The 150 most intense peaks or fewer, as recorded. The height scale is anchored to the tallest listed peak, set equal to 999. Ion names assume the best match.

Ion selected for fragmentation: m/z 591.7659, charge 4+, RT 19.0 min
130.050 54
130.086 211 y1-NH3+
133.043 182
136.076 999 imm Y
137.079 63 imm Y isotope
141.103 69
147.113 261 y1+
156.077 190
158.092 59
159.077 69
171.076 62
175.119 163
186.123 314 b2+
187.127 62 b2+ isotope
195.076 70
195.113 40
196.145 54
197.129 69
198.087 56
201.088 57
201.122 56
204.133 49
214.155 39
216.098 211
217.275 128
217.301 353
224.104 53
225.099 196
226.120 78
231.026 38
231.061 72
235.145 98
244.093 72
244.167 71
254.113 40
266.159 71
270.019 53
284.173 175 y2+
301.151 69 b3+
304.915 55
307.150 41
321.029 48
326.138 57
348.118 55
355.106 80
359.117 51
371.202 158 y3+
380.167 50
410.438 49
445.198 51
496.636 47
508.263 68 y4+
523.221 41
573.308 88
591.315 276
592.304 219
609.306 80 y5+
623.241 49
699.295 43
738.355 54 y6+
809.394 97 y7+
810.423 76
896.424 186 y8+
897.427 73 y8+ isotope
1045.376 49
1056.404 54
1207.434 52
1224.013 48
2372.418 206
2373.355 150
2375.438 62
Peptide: GKDSYETSQLDDQSAETHSHK selected as M+1 (confidence 0.75) / GKDSYETSQ[Deamidated]LDDQSAETHSHK (confidence 0.05) / GKDSYETSQLDDQ[Deamidated]SAETHSHK (confidence 0.05)
Protein match: Osteopontin (SPP1, P10451)
Protein positions: 221-241
Protein's organism: Homo sapiens

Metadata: Sample: Homo sapiens. Sample conditions: material: aqueous humor; method: label-free shotgun LC-MS/MS, Q Exactive. Cleaved with trypsin. These are HCD spectra.